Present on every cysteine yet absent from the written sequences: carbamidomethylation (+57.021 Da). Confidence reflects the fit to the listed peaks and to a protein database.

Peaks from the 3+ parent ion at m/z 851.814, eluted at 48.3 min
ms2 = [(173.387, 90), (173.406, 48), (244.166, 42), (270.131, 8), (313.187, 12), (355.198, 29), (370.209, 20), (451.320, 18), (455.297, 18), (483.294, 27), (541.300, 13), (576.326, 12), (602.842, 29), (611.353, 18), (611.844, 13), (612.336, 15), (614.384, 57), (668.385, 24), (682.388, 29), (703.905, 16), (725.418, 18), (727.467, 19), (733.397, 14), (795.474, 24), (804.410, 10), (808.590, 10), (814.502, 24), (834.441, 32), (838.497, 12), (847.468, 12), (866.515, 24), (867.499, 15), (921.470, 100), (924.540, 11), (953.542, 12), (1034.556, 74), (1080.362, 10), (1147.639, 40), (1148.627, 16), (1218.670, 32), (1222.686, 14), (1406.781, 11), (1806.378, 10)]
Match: ALQGIGAAIASPTALALISTNFVEPK
Match probability: 0.99
Lower-ranked matches: none in contention
PTMs: none; Calculated mass: 2552.4214 Da; Intensity explained: 52%; Bonds covered: 16 of 25; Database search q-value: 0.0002; From protein: Putative MFS-type transporter EfpA (efpA, A0A0D8FYE8); Residues: 104-129; Neutral mass: 2552.420 Da; Residues the ladder does not order: A1-Q3, G6-A7, P12-A14, N21-E24, P25-K26
What each peak is: 244.166: y2 | 733.397: y6 | 834.441: y7 | 921.470: y8 | 1034.556: y9 | 1147.639: y10 | 1218.670: y11 | 313.187: b3 | 370.209: b4 | 483.294: b5 | 611.353: b7 | 682.388: b8 | 795.474: b9 | 866.515: b10 | 953.542: b11 | 1222.686: b14 | 355.198: y3-H2O | 455.297: a5

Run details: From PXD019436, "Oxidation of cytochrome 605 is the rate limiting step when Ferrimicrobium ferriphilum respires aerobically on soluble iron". organism=Ferrimicrobium acidiphilum DSM 19497. Experimental condition: run type: fraction series; strain: DSM 19497; material: cells; fraction: basic reverse phase fraction 07. Peptides were produced with trypsin as the protease. Acquisition: HCD on Orbitrap Fusion.